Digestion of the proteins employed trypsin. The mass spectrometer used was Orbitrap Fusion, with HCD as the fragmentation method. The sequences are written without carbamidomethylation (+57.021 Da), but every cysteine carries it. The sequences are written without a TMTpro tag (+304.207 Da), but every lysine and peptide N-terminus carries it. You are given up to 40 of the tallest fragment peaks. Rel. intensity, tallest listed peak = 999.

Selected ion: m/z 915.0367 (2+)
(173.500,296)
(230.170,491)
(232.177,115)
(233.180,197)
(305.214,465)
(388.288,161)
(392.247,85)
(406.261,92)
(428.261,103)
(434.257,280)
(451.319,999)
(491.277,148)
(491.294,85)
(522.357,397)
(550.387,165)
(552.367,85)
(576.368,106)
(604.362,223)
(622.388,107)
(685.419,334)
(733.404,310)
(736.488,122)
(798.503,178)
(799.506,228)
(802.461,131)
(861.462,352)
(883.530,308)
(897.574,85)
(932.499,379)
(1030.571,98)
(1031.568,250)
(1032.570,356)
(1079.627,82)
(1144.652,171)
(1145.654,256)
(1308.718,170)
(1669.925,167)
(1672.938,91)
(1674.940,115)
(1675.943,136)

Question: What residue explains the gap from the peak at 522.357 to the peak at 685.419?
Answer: The observed gap, 163.062, agrees with the residue mass of tyrosine (Y), 163.063.

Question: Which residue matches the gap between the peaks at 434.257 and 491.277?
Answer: With a residue mass of 57.021, glycine (G) matches the gap of 57.020.

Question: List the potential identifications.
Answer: EGLEQAVLYAK
Confidence: 99%

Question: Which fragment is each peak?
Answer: 305.214 is intact tag; 406.261 is a_1; 434.257 is b_1; 451.319 is y_1; 491.277 is b_2; 522.357 is y_2; 576.368 is a_3; 604.362 is b_3; 685.419 is y_3; 733.404 is b_4; 798.503 is y_4; 861.462 is b_5; 897.574 is y_5; 932.499 is b_6; 1031.568 is b_7; 1144.652 is b_8